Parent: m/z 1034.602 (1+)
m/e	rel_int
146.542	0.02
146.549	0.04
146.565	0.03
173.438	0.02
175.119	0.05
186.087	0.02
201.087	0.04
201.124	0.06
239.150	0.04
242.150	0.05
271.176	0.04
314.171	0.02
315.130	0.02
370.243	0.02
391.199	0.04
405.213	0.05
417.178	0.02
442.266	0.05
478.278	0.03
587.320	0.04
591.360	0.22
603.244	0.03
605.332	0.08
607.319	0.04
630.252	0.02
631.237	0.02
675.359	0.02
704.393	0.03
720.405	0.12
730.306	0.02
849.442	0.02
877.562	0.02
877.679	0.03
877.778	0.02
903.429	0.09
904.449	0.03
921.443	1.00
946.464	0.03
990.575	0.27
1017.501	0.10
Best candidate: TVLQYVVGR
Probability: 90%
Runners-up: none in contention
Modifications: none
Chemical formula: C47H79N13O13
Theoretical neutral mass: 1033.5920 Da
Explained intensity: 11%
Cleavages seen: 5 of 8
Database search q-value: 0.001
Protein: Nuclear pore complex protein Nup205 (NUP205, Q92621)
Stretches of unproven order: T1-V2, L3-Q4, V7-G8
Matched peaks: y1 at 175.12 | b2 at 201.12 | b4 at 442.27 | b5 at 605.33 | b6 at 704.39 | b5-H2O at 587.32

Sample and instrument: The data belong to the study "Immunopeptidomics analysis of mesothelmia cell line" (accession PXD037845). The sample under study is from Homo sapiens. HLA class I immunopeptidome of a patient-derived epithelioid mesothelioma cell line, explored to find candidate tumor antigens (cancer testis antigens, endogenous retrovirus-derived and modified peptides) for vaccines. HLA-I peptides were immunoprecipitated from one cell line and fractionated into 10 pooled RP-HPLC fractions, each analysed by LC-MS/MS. Protease digestion: not performed. Instrument of acquisition: Orbitrap Fusion.